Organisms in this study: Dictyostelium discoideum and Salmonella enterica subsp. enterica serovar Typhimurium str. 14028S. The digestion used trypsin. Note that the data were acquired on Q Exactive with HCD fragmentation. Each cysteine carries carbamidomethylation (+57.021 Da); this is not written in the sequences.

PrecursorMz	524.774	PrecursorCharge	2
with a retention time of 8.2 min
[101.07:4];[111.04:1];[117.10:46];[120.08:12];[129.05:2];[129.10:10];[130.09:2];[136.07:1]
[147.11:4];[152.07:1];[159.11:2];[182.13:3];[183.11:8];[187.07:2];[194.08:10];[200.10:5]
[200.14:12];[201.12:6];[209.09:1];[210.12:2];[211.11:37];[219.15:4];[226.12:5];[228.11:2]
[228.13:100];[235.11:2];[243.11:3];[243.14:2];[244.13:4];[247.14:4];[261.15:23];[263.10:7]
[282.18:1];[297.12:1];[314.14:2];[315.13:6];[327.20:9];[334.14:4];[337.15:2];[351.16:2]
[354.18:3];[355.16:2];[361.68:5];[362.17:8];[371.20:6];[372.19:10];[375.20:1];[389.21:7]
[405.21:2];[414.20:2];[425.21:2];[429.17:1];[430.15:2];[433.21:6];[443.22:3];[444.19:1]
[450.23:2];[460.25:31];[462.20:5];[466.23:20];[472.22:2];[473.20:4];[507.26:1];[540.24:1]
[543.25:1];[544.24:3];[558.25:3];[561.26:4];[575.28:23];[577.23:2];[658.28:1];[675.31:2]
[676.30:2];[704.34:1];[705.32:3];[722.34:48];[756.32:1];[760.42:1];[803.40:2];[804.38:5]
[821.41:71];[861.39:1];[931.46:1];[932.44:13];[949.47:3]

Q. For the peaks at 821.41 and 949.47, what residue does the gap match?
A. Taking the difference yields 128.06, in agreement with glutamine (Q), residue mass 128.06.

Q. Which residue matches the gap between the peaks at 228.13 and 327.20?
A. Gap: 99.07 | Match: valine (V) | Residue mass: 99.07

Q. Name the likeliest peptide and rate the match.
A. VQVFDAQNK (confidence 99%)

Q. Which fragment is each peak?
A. y1 = 147.11 | y2 = 261.15 | y3 = 389.21 | y4 = 460.25 | y5 = 575.28 | y6 = 722.34 | y6 2+ = 361.68 | y7 = 821.41 | y8 = 949.47 | b2 = 228.13 | b3 = 327.20 | y1-H2O = 129.10 | y1-NH3 = 130.09 | y2-H2O = 243.14 | y2-NH3 = 244.13 | y3-H2O = 371.20 | y3-NH3 = 372.19 | y4-NH3 = 443.22 | y5-NH3 = 558.25 | y6-H2O = 704.34 | y6-NH3 = 705.32 | y7-H2O = 803.40 | y7-NH3 = 804.38 | y8-H2O = 931.46 | y8-NH3 = 932.44 | y8-H2O 2+ = 466.23 | b2-H2O = 210.12 | b2-NH3 = 211.11 | a2 = 200.14 | DA internal = 187.07 | AQ internal = 200.10 | VF-CO internal = 219.15 | FD-CO internal = 235.11 | QN internal = 243.11 | VF internal = 247.14 | FD internal = 263.10 | AQN internal = 314.14 | DAQ internal = 315.13 | FDA internal = 334.14 | VFD internal = 362.17 | QVF internal = 375.20 | DAQN internal = 429.17 | VFDA internal = 433.21 | FDAQ internal = 462.20 | imm(Q) = 101.07 | imm(F) = 120.08

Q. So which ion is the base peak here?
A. The ion observed at m/z 228.13 is b2. It represents the first 2 residues (VQ), charge 1+.